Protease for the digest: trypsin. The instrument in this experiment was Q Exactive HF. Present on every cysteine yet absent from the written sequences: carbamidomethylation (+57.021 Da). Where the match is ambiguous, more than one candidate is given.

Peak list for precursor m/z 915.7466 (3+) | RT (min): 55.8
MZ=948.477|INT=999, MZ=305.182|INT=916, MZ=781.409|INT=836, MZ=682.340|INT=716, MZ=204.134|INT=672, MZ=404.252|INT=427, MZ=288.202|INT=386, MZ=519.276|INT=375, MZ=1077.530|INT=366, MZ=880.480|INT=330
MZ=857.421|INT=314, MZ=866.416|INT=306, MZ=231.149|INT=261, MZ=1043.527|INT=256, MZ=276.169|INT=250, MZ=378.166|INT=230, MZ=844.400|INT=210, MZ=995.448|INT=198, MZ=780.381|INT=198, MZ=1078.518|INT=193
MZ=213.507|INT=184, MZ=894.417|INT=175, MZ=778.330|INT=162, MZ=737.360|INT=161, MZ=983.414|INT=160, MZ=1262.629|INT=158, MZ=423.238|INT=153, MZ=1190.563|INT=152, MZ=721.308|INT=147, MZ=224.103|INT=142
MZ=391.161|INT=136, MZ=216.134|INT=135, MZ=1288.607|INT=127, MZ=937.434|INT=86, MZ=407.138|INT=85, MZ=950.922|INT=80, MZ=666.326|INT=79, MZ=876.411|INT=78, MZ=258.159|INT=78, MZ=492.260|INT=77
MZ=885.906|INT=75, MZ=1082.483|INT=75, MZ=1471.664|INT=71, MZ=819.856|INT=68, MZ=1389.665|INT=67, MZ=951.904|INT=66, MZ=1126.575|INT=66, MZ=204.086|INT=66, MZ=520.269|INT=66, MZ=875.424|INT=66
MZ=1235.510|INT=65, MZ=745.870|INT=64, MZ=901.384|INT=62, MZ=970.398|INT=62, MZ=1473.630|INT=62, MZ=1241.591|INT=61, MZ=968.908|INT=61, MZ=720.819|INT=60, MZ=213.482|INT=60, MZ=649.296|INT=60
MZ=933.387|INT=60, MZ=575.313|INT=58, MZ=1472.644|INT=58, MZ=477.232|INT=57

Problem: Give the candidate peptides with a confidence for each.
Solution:
1) KFFNEAEESKDDDM[+15.9949]YVVYDVTGK (0.99)

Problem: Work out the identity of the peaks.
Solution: y_2 (204.134) | int SK (216.134) | b_2-H2O (258.159) | b_2 (276.169) | y_3 (305.182) | int VYD (378.166) | int FNE (391.161) | y_4 (404.252) | b_3 (423.238) | int VVYD (477.232) | y_5 (519.276) | b_5-NH3 (649.296) | b_5 (666.326) | y_6 (682.340) | b_12^2+ (720.819) | b_6 (737.360) | b_13^2+ (778.330) | y_7 (781.409) | b_7 (866.416) | y_8 (880.480) | parent-CH4SO^3+ (894.417) | b_15^2+ (933.387) | b_8 (995.448) | y_9 (1043.527) | b_9 (1082.483) | y_10-CH4SO (1126.575) | y_10 (1190.563) | y_13-CH4SO (1471.664)

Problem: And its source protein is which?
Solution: Alpha-2-macroglobulin (DPMN_107739, A0A9D4K7I7), residues 778 to 800.

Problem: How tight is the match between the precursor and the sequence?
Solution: The m/z calculates to 915.7461, so the error is +0.6 ppm.

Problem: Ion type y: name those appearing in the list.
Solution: y2, y3, y4, y5, y6, y7, y8, y9 and y10.

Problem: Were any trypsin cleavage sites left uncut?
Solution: Uncut after K1 and K10; total 2.